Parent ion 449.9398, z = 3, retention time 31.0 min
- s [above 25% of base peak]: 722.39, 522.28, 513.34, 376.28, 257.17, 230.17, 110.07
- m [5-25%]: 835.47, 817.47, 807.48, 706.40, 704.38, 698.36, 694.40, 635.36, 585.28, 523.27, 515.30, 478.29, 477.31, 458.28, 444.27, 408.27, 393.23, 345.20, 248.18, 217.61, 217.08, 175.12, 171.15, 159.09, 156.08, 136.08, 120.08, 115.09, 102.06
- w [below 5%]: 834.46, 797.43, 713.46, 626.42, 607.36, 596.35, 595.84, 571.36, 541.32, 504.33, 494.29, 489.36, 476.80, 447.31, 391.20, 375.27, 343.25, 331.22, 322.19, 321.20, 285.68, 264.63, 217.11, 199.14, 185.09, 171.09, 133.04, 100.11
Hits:
  (tmt)-YQ(deam)LSIHK(tmt) [0.99]
PTMs: a TMT 6/10/11-plex tag on the N-terminus, deamidation on Q2 and a TMT 6/10/11-plex tag on K7; Backbone bonds with an ion: 6 of 6; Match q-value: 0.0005; Measured neutral mass: 1346.798 Da
Annotated peaks: imm. H = 110.07 | imm. Y = 136.08 | tag ion = 230.17 | y2++ = 257.17 | y1+ = 376.28 | b1+ = 393.23 | prec-NH3+++ = 444.27 | y2+ = 513.34 | b2+ = 522.28 | a3+ = 607.36 | y3+ = 626.42 | b3+ = 635.36 | b4-H2O+ = 704.38 | b4+ = 722.39 | a5+ = 807.48 | b5-H2O+ = 817.47 | b5+ = 835.47

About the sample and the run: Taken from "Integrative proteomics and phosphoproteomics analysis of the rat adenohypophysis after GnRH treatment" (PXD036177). Derived from Rattus norvegicus. Recorded for this sample: material: adenohypophysis; multiplexed conditions: negative control and GnRH (gonadorelin) treated. Peptides were produced with trypsin as the protease. The instrument in this experiment was Q Exactive HF; ions were fragmented by HCD.